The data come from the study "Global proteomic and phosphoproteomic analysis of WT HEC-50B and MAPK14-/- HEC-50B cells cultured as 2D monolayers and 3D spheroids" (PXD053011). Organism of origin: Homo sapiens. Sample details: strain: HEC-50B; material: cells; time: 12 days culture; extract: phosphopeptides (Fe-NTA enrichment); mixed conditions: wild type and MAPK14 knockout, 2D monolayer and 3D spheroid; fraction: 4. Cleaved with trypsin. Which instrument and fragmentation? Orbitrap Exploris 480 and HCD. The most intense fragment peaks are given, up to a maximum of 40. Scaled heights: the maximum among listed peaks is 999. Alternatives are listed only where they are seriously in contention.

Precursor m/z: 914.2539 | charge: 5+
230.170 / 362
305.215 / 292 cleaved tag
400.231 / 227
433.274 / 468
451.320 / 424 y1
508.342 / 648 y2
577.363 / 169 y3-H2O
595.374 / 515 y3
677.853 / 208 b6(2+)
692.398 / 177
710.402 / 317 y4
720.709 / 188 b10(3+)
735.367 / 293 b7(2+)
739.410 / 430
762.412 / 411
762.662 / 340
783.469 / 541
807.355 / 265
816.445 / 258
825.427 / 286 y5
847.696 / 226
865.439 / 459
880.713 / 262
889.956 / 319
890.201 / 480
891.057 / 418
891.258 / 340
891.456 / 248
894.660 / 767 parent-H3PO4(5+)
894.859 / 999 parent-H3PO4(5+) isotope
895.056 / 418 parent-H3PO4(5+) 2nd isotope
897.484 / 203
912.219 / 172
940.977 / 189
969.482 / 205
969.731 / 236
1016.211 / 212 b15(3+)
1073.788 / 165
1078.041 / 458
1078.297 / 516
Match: (+304.21)-EEEDK(+304.21)DDEEK(+304.21)PK(+304.21)IEDVGS(+79.97)DEEDDSGK(+304.21)
Posterior probability: 90%
Elemental formula: C158[13C]35H310N35[15N]10O77P | Precursor error: -0.2 ppm | Bonds covered: 9 of 25 | From protein: Heat shock protein HSP 90-beta (HSP90AB1, P08238) | Location: 238-263 | Taxon: Homo sapiens